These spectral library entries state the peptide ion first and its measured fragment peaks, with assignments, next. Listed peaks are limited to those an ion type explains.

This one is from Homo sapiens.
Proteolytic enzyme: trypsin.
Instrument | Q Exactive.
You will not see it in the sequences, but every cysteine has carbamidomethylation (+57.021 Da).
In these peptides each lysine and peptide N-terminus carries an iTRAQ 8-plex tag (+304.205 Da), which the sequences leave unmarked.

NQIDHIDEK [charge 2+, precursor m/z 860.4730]
<peaks>
1. m/z 110.0715 (I=48.0) imm(H)
2. m/z 305.2087 (I=80.5) cleaved tag
3. m/z 366.1768 (I=16.6) internal IDH
4. m/z 419.2529 (I=72.9) b1
5. m/z 451.3145 (I=100.0) y1
6. m/z 456.7430 (I=15.6) b5^2+
7. m/z 519.3152 (I=24.8) a2
8. m/z 547.3094 (I=84.9) b2
9. m/z 562.3450 (I=15.8) y2-H2O
10. m/z 570.7958 (I=17.8) b7^2+
11. m/z 580.3604 (I=42.0) y2
12. m/z 632.4006 (I=15.6) a3
13. m/z 660.3951 (I=42.9) b3
14. m/z 695.3835 (I=33.5) y3
15. m/z 758.3897 (I=7.4) b4-NH3
16. m/z 775.4238 (I=97.6) b4
17. m/z 808.4637 (I=15.4) y4
18. m/z 884.4798 (I=17.5) a5
19. m/z 912.4792 (I=43.5) b5
20. m/z 945.5250 (I=32.5) y5
21. m/z 1025.5560 (I=13.3) b6
22. m/z 1060.5540 (I=6.2) y6
23. m/z 1140.5802 (I=22.4) b7
</peaks>
Assignment confidence: 99%

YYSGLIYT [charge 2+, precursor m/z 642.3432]
<peaks>
1. m/z 102.0552 (I=2.2) y1-H2O
2. m/z 136.0756 (I=100.0) imm(Y)
3. m/z 265.1177 (I=8.7) y2-H2O
4. m/z 283.1284 (I=10.6) y2
5. m/z 305.2083 (I=4.6) cleaved tag
6. m/z 440.2787 (I=5.2) a1
7. m/z 468.2725 (I=19.5) b1
8. m/z 603.3442 (I=2.3) a2
9. m/z 631.3357 (I=7.2) b2
10. m/z 700.3591 (I=2.3) b3-H2O
11. m/z 718.3668 (I=3.7) b3
12. m/z 747.3981 (I=1.8) a4
13. m/z 757.3770 (I=6.6) b4-H2O
14. m/z 775.3878 (I=31.4) b4
15. m/z 860.4772 (I=13.4) a5
16. m/z 888.4731 (I=23.2) b5
17. m/z 973.5623 (I=2.0) a6
18. m/z 1001.5551 (I=4.3) b6
</peaks>
Assignment confidence: 98%

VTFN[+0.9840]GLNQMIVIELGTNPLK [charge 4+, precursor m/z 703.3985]
<peaks>
1. m/z 101.0714 (I=9.5) imm(Q)
2. m/z 102.0554 (I=7.5) imm(E)
3. m/z 104.0532 (I=14.6) imm(M)
4. m/z 305.2088 (I=20.2) cleaved tag
5. m/z 331.2293 (I=26.0) y3^2+
6. m/z 342.2023 (I=10.5) internal VIE
7. m/z 344.2004 (I=6.5) internal MIV
8. m/z 376.2814 (I=5.0) a1
9. m/z 404.2775 (I=53.6) b1
10. m/z 451.3141 (I=100.0) y1
11. m/z 487.3174 (I=10.7) b2-H2O
12. m/z 505.3279 (I=14.8) b2
13. m/z 564.3990 (I=29.2) y2
14. m/z 634.3839 (I=5.8) b3-H2O
15. m/z 652.3971 (I=8.5) b3
16. m/z 661.4521 (I=70.9) y3
17. m/z 767.4189 (I=17.1) b4
18. m/z 775.4930 (I=8.1) y4
19. m/z 824.4432 (I=40.6) b5
20. m/z 909.5268 (I=6.4) a6
21. m/z 933.5673 (I=10.7) y6
22. m/z 937.5276 (I=22.4) b6
23. m/z 1051.5702 (I=9.2) b7
24. m/z 1179.6250 (I=7.8) b8
</peaks>
Assignment confidence: 99%